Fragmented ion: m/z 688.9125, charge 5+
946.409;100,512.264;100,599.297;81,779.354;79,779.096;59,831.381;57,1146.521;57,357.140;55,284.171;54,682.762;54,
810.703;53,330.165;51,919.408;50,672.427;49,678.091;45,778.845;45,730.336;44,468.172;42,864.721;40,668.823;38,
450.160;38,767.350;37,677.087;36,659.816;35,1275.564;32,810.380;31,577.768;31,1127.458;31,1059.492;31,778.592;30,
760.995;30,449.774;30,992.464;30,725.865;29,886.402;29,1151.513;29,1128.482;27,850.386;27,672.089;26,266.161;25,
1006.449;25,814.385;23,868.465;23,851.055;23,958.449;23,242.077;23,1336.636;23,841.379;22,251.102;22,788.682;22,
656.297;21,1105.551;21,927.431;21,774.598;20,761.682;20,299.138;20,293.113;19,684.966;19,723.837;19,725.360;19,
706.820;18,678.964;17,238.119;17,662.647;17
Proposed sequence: SIEPGSDYYELSDTRESVHESIDTMSPMHK
How sure: fairly high, 90%
Mods: none | Calculated mass: 3439.5184 Da | Error: +2.2 ppm | Cleavages seen: 13 of 29 | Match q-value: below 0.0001
Annotation: 266.161 (y2-H2O), 284.171 (y2), 330.165 (b3), 357.140 (internal PGSD), 512.264 (y4), 599.297 (y5), 706.820 (y12++), 730.336 (y6), 767.350 (y20+++), 831.381 (y7), 864.721 (y22+++), 946.409 (y8), 1059.492 (y9), 1146.521 (y10), 1275.564 (y11)

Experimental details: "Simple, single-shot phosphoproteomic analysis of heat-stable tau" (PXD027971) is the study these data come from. Species listed for the study: Macaca mulatta and Rattus norvegicus. Sample conditions: material: dorsolateral prefrontal cortex; time: 25.3 years of age; age group: aged; extract: heat-stable fraction, total lysate (unenriched). The peptides come from proteins digested with trypsin. Acquisition instrument: Q Exactive.